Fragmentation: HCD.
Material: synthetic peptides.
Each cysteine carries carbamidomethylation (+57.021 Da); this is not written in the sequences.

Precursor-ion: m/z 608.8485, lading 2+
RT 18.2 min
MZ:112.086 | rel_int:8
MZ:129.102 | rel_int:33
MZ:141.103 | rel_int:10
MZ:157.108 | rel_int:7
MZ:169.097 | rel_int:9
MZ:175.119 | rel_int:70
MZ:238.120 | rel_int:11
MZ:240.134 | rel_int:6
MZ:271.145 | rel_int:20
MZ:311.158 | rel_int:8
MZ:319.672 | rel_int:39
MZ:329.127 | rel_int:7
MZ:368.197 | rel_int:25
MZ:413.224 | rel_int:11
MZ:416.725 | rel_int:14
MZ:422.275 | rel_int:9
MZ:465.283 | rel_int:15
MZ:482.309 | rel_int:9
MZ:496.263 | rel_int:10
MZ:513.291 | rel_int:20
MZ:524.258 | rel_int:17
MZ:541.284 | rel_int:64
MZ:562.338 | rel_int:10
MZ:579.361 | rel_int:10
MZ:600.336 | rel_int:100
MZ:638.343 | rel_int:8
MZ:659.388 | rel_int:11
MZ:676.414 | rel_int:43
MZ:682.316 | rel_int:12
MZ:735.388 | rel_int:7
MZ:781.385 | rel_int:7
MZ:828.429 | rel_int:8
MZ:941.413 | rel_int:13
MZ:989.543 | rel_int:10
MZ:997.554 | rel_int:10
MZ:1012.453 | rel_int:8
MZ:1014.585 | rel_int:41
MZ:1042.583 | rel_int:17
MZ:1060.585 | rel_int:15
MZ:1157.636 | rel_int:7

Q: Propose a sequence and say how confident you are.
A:
* RAGQQPPPPLR - 99%

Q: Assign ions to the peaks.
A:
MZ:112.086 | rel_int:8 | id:imm R-NH3
MZ:129.102 | rel_int:33 | id:n/a
MZ:141.103 | rel_int:10 | id:n/a
MZ:157.108 | rel_int:7 | id:y1-H2O
MZ:169.097 | rel_int:9 | id:n/a
MZ:175.119 | rel_int:70 | id:y1
MZ:238.120 | rel_int:11 | id:n/a
MZ:240.134 | rel_int:6 | id:n/a
MZ:271.145 | rel_int:20 | id:b5++
MZ:311.158 | rel_int:8 | id:b6-NH3++
MZ:319.672 | rel_int:39 | id:b6++
MZ:329.127 | rel_int:7 | id:n/a
MZ:368.197 | rel_int:25 | id:b7++
MZ:413.224 | rel_int:11 | id:b4
MZ:416.725 | rel_int:14 | id:b8++
MZ:422.275 | rel_int:9 | id:n/a
MZ:465.283 | rel_int:15 | id:y4-NH3
MZ:482.309 | rel_int:9 | id:y4
MZ:496.263 | rel_int:10 | id:n/a
MZ:513.291 | rel_int:20 | id:a5
MZ:524.258 | rel_int:17 | id:b5-NH3
MZ:541.284 | rel_int:64 | id:b5
MZ:562.338 | rel_int:10 | id:y5-NH3
MZ:579.361 | rel_int:10 | id:y5
MZ:600.336 | rel_int:100 | id:precursor-NH3++
MZ:638.343 | rel_int:8 | id:b6
MZ:659.388 | rel_int:11 | id:y6-NH3
MZ:676.414 | rel_int:43 | id:y6
MZ:682.316 | rel_int:12 | id:n/a
MZ:735.388 | rel_int:7 | id:b7
MZ:781.385 | rel_int:7 | id:n/a
MZ:828.429 | rel_int:8 | id:n/a
MZ:941.413 | rel_int:13 | id:n/a
MZ:989.543 | rel_int:10 | id:y9
MZ:997.554 | rel_int:10 | id:n/a
MZ:1012.453 | rel_int:8 | id:n/a
MZ:1014.585 | rel_int:41 | id:a10
MZ:1042.583 | rel_int:17 | id:b10
MZ:1060.585 | rel_int:15 | id:y10
MZ:1157.636 | rel_int:7 | id:n/a